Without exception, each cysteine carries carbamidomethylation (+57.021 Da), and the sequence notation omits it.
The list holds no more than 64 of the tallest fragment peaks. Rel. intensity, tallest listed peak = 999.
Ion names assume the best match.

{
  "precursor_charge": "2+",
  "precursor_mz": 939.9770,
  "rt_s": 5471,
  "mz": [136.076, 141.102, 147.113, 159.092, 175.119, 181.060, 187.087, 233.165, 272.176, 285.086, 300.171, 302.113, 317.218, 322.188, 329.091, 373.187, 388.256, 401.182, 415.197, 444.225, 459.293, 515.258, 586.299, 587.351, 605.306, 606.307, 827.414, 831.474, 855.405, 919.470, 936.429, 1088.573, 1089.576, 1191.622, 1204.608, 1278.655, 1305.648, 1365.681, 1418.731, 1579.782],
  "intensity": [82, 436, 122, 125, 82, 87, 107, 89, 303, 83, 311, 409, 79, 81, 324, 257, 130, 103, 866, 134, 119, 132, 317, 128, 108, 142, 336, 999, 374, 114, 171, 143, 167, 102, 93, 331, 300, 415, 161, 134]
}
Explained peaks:
147.113,y1 +K
317.218,y3 +AV
388.256,y4 +A
459.293,y5 +A
587.351,y6 +Q
831.474,y8 +PF
1191.622,y11 +CSL
1278.655,y12 +S
1365.681,y13 +S
1579.782,y15 +DV
300.171,b2 +IW
415.197,b3 +D
272.176,a2
302.113,int WD
373.187,int PFQ
401.182,int WDV
444.225,int PFQA
515.258,int PFQAA
586.299,int PFQAAA
159.092,W immonium
Possible sequences:
#1 IWDVSSCSLPFQAAAVK 0.99
Mods: only the fixed ones
Elemental formula: C85H131N21O25S
Calculated mass: 1877.9346 Da
Error: +2.6 ppm
Intensity explained: 61%
Backbone bonds with an ion: 11 of 16
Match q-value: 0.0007
Protein match: Vegetative incompatibility protein HET-E-1 (KK1_007057, A0A151U4Y0)
Residues: 388-404
Organism: Cajanus cajan
Observed mass: 1877.939 Da

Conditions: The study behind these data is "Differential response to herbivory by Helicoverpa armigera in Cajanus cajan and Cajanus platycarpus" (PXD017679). Sample organism: Cajanus cajan. Sample conditions: material: leaf. Proteins were subjected to digestion with trypsin. MS instrument: Q Exactive HF.